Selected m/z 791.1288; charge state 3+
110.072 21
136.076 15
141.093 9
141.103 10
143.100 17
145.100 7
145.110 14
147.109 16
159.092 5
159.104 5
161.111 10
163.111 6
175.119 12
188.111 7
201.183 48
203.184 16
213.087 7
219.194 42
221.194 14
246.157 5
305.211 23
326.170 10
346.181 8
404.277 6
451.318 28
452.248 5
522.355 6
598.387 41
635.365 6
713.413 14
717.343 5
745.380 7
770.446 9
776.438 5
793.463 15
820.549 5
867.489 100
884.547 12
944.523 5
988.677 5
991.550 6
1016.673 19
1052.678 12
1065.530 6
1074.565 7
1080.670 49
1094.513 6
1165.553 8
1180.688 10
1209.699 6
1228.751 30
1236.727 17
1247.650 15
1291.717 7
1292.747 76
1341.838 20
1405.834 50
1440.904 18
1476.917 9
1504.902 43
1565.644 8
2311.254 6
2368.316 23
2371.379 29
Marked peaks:
y1 +K[iTRAQ8plex]	451.318
y2 +F	598.387
y3 +N[Deamidated]	713.413
y5 +PG	867.489
y9	1291.717
b1 +[iTRAQ8plex]-M[Oxidation]	452.248
b2 +K[iTRAQ8plex]	884.547
b4 +PV	1080.670
b6 +PD	1292.747
b7 +L	1405.834
b8 +V	1504.902
b2-CH4SO	820.549
b4-CH4SO	1016.673
b6-CH4SO	1228.751
b7-CH4SO	1341.838
b8-CH4SO	1440.904
a4	1052.678
precursor	2371.379
int. PD	213.087
int. PDL	326.170
whole tag	305.211
Hits:
1. [iTRAQ8plex]-M[Oxidation]K[iTRAQ8plex]PVPDLVPGN[Deamidated]FK[iTRAQ8plex]	secure
Modifications: an iTRAQ 8-plex tag on the N-terminus, oxidation on M1, an iTRAQ 8-plex tag on K2, deamidation on N11 and an iTRAQ 8-plex tag on K13
Theoretical neutral mass: 2370.3749 Da
Error: -4.4 ppm
Matched intensity: 55%
Bond coverage: 9 of 12
Protein: Fibrinogen alpha chain (FGA, P02671)
Location: 226-238
Organism: Homo sapiens
Stretches of unproven order: P3-V4, P5-D6, P9-G10

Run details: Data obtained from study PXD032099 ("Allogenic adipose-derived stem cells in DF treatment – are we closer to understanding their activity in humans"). Sample from Homo sapiens. Sample conditions: material: wound scraping; clinical group: neuropathic diabetic foot ulcer. The digestion used trypsin. Tandem mass spectra were obtained on Q Exactive. Fragment peaks have been charge-reduced to 1+ wherever their charge could be determined.